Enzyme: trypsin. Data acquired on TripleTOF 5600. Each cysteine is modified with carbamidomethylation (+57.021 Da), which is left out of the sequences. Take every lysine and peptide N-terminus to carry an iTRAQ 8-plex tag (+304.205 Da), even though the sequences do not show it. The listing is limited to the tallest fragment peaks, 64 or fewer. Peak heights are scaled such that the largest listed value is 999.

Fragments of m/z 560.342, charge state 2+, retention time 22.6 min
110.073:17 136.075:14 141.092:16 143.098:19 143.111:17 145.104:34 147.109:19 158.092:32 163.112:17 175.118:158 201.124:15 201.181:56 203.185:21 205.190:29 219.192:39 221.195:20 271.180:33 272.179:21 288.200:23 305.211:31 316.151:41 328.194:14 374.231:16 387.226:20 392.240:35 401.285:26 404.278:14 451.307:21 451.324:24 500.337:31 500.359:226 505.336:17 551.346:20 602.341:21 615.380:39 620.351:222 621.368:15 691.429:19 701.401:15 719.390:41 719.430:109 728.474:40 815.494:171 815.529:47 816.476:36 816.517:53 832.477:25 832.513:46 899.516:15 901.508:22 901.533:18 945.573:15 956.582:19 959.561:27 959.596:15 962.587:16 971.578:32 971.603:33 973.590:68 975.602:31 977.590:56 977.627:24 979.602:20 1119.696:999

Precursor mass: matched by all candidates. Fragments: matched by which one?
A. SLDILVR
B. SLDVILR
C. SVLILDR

B.

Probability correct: 0.99
Annotation: {"y1": 175.118, "y2": 288.200, "y3": 401.285, "y4": 500.359, "y5": 615.380, "y6": 728.474, "b1": 392.240, "b2": 505.336, "b3": 620.351, "b4": 719.430, "b5": 832.513, "b6": 945.573, "y1-NH3": 158.092, "y2-NH3": 271.180, "b3-H2O": 602.341, "b4-H2O": 701.401, "a4": 691.429, "precursor-H2O++": 551.346, "precursor": 1119.696, "cleaved tag": 305.211}